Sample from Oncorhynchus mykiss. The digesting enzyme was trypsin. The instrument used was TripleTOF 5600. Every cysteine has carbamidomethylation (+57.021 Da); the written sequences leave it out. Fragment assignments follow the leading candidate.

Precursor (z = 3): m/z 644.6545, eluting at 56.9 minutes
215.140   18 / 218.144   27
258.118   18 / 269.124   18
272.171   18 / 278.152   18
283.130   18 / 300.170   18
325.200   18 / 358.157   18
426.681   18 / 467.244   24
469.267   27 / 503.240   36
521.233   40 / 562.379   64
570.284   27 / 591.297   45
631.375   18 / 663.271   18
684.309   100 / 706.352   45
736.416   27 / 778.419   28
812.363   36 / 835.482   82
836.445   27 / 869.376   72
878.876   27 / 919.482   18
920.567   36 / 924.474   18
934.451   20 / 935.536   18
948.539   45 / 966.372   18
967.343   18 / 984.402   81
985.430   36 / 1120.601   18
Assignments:
278.152 → y(2)
521.233 → y(4)
684.309 → y(5)
812.363 → y(6)
869.376 → y(7)
984.402 → y(8)
562.379 → b(5)
835.482 → b(8)
948.539 → b(9)
1120.601 → b(11)
706.352 → b(13)²⁺
426.681 → y(7)-NH3²⁺
215.140 → int(LT)
Likeliest peptide: VVIHLTDGLDGQYNEMK
Confidence: 0.99
Other possibilities: none
Molecular formula: C84H134N22O28S | Precursor mass error: -2.2 ppm